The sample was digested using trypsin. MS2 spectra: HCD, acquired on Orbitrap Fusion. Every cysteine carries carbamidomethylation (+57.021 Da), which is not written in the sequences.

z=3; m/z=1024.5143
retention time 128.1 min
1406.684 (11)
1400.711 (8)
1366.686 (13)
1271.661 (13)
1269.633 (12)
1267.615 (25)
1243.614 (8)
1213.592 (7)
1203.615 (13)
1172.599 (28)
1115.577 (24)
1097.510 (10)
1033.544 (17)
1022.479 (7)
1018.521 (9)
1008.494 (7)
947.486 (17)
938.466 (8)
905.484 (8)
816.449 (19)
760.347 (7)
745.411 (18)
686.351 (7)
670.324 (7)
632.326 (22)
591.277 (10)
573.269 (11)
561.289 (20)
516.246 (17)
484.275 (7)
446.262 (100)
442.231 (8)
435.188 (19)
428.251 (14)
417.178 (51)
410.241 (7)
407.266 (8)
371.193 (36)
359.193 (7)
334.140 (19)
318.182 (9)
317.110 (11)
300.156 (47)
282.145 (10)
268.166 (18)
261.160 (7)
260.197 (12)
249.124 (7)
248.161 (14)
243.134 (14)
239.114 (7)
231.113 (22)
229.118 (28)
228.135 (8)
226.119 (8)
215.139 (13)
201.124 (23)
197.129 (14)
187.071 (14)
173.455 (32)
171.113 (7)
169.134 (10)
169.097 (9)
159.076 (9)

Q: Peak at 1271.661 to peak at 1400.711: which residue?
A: The observed gap, 129.050, agrees with the residue mass of glutamate (E), 129.043.

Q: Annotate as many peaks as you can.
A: 248.161 is y2, 446.262 is y4, 561.289 is y5, 632.326 is y6, 745.411 is y7, 816.449 is y8, 947.486 is y9, 1018.521 is y10, 1115.577 is y11, 1172.599 is y12, 1271.661 is y13, 1400.711 is y14, 1269.633 is y25^2, 187.071 is b2, 334.140 is b3, 435.188 is b4, 591.277 is b6, 428.251 is y4-18, 417.178 is b4-18, 516.246 is b5-18, 573.269 is b6-18, 686.351 is b7-18, 159.076 is a2, 169.097 is int(PA), 171.113 is int(GI), 201.124 is int(TV), 215.139 is int(LE-28), 226.119 is int(GPA), 231.113 is int(FT-18), 239.114 is int(TH), 243.134 is int(LE), 249.124 is int(FT)

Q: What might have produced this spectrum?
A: DAFTVGIVDDVTHTSLEVGPAMALADPTTK
P(correct): 99%
Probable second peptide in the scan: DLAAIAMSYGHIYVAQVSM(+15.99)GANQQQFIK, charge 3, m/z 1024.18; its peaks: 229.118 is b2, 260.197 is y2, 300.156 is b3, 371.193 is b4, 407.266 is y3, 484.275 is b5, 905.484 is y7, 1033.544 is y9, 1243.614 is b12, 1267.615 is y11, 1366.686 is y12, 1406.684 is b13